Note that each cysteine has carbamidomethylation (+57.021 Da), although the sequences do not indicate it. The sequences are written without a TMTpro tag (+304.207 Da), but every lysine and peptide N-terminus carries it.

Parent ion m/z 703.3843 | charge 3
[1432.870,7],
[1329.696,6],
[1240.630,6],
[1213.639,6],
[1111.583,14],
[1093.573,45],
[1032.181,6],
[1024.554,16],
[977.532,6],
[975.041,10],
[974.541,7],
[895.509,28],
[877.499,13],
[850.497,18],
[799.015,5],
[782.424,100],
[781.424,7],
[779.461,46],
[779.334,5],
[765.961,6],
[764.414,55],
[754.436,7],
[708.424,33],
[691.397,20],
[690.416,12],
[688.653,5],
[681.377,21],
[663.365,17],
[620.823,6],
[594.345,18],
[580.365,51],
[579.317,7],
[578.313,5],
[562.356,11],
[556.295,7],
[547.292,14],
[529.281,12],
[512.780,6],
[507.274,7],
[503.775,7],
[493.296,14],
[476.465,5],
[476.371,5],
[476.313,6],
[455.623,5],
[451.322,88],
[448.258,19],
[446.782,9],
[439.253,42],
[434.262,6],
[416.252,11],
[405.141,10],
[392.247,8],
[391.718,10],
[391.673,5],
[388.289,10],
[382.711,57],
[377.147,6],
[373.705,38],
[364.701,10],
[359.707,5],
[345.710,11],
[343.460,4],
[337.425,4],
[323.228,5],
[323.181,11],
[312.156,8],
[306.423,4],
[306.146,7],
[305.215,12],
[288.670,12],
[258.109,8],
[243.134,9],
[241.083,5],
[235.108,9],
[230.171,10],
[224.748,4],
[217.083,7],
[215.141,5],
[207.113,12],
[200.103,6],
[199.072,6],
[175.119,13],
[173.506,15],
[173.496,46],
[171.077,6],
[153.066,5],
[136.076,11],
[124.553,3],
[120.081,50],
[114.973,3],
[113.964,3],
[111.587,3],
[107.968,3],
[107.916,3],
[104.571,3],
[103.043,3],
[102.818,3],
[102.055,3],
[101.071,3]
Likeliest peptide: STTSTIESFAAQEK (99%)
PTMs: only the fixed ones | Precursor error: +0.8 ppm | Explained intensity: 57% | Bonds covered: 13 of 13 | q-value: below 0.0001 | Organism: Mus musculus | Neutral mass: 2107.131 Da
Explained peaks: y_1 = 451.32; y_2 = 580.37; y_3 = 708.42; y_4 = 779.46; y_5 = 850.50; y_8 = 1213.64; b_1 = 392.25; b_2 = 493.30; b_3 = 594.35; b_4 = 681.38; b_5 = 782.42; b_6 = 895.51; b_7 = 1024.55; b_8 = 1111.58; b_10 = 1329.70; y_2-H2O = 562.36; y_3-H2O = 690.42; y_3-NH3 = 691.40; y_3-H2O^2 = 345.71; b_4-H2O = 663.37; b_5-H2O = 764.41; b_6-H2O = 877.50; b_8-H2O = 1093.57; int(ES-H2O) = 199.07; int(AQ) = 200.10; int(SF-CO) = 207.11; int(TI) = 215.14; int(ES) = 217.08; int(SF) = 235.11; int(IE) = 243.13; int(QE) = 258.11; int(SFA) = 306.15; immonium Q = 101.07; immonium E = 102.06; immonium F = 120.08; tag ion = 305.22

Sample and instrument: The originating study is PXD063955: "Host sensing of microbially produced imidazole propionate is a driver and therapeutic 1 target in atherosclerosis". The sample was sourced from Mus musculus. Digestion of the proteins employed trypsin. Acquired on Orbitrap Fusion with HCD.